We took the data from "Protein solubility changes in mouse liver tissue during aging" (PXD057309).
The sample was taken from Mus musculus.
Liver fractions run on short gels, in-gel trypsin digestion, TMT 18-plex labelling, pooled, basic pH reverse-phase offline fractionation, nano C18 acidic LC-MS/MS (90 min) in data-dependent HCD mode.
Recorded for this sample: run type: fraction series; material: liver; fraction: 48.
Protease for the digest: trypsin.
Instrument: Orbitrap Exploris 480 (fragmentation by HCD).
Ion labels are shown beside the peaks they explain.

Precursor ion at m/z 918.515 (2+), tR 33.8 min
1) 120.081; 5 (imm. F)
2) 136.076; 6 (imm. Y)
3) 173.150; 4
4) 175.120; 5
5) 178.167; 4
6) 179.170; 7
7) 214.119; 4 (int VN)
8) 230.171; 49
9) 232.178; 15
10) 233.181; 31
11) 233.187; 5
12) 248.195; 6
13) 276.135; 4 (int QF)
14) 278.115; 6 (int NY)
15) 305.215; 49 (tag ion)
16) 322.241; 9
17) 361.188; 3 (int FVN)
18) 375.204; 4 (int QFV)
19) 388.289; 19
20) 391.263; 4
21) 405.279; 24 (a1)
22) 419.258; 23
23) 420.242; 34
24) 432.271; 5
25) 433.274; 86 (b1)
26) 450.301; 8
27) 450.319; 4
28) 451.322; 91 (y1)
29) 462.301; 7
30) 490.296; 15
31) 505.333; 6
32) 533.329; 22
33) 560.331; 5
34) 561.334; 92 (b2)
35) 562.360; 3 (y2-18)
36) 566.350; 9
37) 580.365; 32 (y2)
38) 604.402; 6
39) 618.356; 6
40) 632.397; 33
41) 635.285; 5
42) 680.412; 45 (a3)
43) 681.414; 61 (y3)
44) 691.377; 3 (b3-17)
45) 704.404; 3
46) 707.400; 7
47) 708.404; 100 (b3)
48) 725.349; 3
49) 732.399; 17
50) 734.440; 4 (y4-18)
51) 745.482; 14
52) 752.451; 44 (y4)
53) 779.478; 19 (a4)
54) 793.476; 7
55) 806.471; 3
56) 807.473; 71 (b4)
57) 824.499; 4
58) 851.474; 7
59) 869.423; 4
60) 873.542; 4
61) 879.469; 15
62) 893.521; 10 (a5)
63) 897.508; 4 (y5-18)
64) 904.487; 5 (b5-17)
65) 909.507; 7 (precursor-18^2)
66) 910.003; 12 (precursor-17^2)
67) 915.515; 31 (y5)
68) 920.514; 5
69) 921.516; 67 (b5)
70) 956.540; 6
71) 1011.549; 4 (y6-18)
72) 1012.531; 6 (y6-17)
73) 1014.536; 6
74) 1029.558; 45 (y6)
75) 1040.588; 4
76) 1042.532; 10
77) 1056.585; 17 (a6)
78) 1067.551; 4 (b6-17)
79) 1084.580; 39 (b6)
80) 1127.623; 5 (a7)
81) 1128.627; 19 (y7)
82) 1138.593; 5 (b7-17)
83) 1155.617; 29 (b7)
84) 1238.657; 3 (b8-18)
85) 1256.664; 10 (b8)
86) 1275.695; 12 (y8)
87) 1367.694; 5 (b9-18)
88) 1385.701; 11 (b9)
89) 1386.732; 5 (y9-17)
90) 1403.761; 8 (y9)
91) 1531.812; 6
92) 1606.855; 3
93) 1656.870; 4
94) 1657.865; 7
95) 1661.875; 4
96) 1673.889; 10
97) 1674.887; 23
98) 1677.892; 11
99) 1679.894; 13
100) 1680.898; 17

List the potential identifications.
(tmtpro)-QQFVNYATEK(tmtpro), probability 0.99
Apparently also in the isolation window: (tmtpro)-NAAGNFYINDK(tmtpro) [z=2] - 490.296 [b2] | 566.350 [y2] | 618.356 [b4] | 732.399 [b5] | 793.476 [y4] | 879.469 [b6] | 956.540 [y5] | 1042.532 [b7]